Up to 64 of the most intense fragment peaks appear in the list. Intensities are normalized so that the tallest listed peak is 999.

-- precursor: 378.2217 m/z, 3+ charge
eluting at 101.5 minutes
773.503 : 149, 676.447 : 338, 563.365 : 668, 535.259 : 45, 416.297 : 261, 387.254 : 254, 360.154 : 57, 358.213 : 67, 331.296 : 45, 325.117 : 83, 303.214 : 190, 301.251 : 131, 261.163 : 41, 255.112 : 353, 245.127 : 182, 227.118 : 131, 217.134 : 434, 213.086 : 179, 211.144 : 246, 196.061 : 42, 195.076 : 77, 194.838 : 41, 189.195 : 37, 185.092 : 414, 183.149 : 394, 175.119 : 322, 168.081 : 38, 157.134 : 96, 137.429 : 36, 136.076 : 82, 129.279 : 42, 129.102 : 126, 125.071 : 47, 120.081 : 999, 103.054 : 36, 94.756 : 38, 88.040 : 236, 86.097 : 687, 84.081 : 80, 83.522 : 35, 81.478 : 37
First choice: DPFPLFLKR
Probability: 0.99
Modified residues: none
Chemical formula: C56H85N13O12
Theoretical neutral mass: 1131.6441 Da
Error: -0.7 ppm
Intensity explained: 80%
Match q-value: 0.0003
Stretches of unproven order: D1-P2
Assigned peaks: 175.119 (y1), 303.214 (y2), 416.297 (y3), 563.365 (y4), 676.447 (y5), 773.503 (y6), 387.254 (y6 2+), 213.086 (b2), 360.154 (b3), 195.076 (b2-H2O), 88.040 (a1), 185.092 (a2), 183.149 (int. PL-CO), 211.144 (int. PL), 217.134 (int. PF-CO), 245.127 (int. PF), 358.213 (int. FPL), 84.081 (immonium K-NH3), 86.097 (immonium L/I), 120.081 (immonium F)

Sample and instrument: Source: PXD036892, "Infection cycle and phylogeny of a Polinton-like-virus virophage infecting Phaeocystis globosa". Sample details: method: Q Exactive HF. Proteolysis: trypsin. MS2 fragmentation method: HCD.